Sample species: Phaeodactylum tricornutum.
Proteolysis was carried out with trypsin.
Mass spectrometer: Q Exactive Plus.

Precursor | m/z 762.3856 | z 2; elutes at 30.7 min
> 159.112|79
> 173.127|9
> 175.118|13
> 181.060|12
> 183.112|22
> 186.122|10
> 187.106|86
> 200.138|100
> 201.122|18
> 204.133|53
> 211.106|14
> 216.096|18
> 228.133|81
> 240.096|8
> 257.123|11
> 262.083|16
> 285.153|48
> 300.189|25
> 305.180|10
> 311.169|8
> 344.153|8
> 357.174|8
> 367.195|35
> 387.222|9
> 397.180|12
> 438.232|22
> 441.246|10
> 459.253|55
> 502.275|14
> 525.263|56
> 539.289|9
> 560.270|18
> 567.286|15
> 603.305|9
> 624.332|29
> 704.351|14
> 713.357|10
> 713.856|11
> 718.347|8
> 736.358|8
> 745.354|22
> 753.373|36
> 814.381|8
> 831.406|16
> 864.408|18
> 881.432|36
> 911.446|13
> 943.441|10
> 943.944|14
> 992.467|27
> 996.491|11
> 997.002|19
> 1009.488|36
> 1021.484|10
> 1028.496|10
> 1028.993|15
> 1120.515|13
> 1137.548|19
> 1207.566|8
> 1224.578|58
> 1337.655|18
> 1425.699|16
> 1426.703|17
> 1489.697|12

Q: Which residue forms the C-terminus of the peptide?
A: K = lysine.

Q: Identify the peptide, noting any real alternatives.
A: SVLSQQQEVSAYGK
Assignment confidence: 99%
Alternatives: none close

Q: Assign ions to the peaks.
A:
* 204.133 = y2
* 367.195 = y3
* 438.232 = y4
* 525.263 = y5
* 624.332 = y6
* 753.373 = y7
* 881.432 = y8
* 1009.488 = y9
* 1137.548 = y10
* 1224.578 = y11
* 1337.655 = y12
* 187.106 = b2
* 300.189 = b3
* 387.222 = b4
* 186.122 = y2-H2O
* 864.408 = y8-NH3
* 992.467 = y9-NH3
* 1120.515 = y10-NH3
* 560.270 = y10-H2O²⁺
* 159.112 = a2
* 173.127 = int(LS-CO)
* 183.112 = int(LS-H2O)
* 201.122 = int(LS)
* 216.096 = int(SQ)
* 257.123 = int(QQ)
* 344.153 = int(SQQ)
* 357.174 = int(QEV)
Probable co-eluting peptide: NLGITSAHPGLHM(ox)SFTGSPGTGK, 3+, precursor 761.71. Ions: b2 228.133, b3 285.153, y3 305.180, y5 459.253, y7 603.305, y8 704.351, y15 1489.697